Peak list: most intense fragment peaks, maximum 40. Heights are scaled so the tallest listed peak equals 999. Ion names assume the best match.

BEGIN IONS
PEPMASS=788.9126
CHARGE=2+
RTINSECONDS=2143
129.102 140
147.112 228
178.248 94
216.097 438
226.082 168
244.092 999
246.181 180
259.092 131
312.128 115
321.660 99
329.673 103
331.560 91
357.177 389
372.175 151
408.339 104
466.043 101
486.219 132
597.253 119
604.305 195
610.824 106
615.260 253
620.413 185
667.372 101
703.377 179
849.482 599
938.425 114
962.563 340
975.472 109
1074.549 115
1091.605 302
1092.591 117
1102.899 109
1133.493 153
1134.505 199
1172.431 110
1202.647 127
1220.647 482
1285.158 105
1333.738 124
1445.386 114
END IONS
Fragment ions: 129.102 y1-H2O, 147.112 y1, 216.097 a2, 226.082 b2-H2O, 244.092 b2, 246.181 y2, 259.092 int EE, 357.177 b3, 372.175 int EIE, 486.219 b4, 597.253 b5-H2O, 610.824 y11²⁺, 615.260 b5, 620.413 y5, 667.372 y12²⁺, 849.482 y8, 962.563 y9, 1091.605 y10, 1202.647 y11-H2O, 1220.647 y11, 1333.738 y12
Candidate sequences:
* NEIEEIGGDKFVVK	99%
PTMs: none; Elemental formula: C70H113N17O24; Theoretical neutral mass: 1575.8144 Da; Error: -2.4 ppm; Measured neutral mass: 1575.811 Da; Order not fixed by the main ion series: N1-E2, G7-D9, K10-V12

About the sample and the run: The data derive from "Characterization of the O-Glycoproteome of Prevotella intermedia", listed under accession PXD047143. Source organism: Prevotella intermedia ATCC 25611 = DSM 20706. Sample details: strain: ATCC 25611. The protease used was trypsin. Acquisition was done on Orbitrap Fusion Lumos.